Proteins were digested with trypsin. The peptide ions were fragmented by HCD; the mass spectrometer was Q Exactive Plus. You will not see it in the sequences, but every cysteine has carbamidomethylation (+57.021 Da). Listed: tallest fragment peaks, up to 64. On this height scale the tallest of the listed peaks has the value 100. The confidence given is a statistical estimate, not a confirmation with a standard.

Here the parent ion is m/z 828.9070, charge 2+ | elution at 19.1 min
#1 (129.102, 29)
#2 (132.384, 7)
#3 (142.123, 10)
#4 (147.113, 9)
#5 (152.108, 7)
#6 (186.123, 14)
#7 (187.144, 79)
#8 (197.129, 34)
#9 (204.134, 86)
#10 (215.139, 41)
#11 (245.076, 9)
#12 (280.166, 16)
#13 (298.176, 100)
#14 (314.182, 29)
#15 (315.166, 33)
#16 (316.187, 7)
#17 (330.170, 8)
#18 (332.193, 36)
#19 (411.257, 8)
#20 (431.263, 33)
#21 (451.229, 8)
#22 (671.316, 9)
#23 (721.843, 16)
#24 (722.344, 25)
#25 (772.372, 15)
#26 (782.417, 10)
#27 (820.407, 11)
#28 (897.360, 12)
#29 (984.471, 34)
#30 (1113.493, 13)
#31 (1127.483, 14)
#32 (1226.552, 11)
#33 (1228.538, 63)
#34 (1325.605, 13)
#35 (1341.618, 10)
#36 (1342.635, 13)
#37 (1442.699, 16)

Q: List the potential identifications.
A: ITTIDESDHDVVQGK, 99%

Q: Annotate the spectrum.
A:
- y_1-H2O, 129.102
- y_1, 147.113
- y_2-H2O, 186.123
- a_2, 187.144
- b_2-H2O, 197.129
- y_2, 204.134
- b_2, 215.139
- internal DE, 245.076
- b_3-H2O, 298.176
- y_3-H2O, 314.182
- y_3-NH3, 315.166
- b_3, 316.187
- y_3, 332.193
- b_4-H2O, 411.257
- y_4, 431.263
- internal HDVV, 451.229
- y_12 2+, 671.316
- y_13 2+, 721.843
- y_13 2+ M+1, 722.344
- y_14 2+, 772.372
- y_7, 782.417
- precursor-NH3 2+, 820.407
- y_9, 984.471
- b_10, 1127.483
- b_11, 1226.552
- y_11, 1228.538
- b_12, 1325.605
- y_12, 1341.618
- y_13, 1442.699

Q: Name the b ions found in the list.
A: b2, b3, b10, b11 and b12.

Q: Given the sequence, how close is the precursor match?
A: The deviation from the calculated m/z of 828.9074 is -0.5 ppm.

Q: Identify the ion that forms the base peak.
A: mz=298.176; ion=b_3-H2O; description=the first 3 residues (ITT), charge 1+ after loss of water

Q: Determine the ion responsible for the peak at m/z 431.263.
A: What appears at m/z 431.263 is y_4, namely the last 4 residues (VQGK), charge 1+.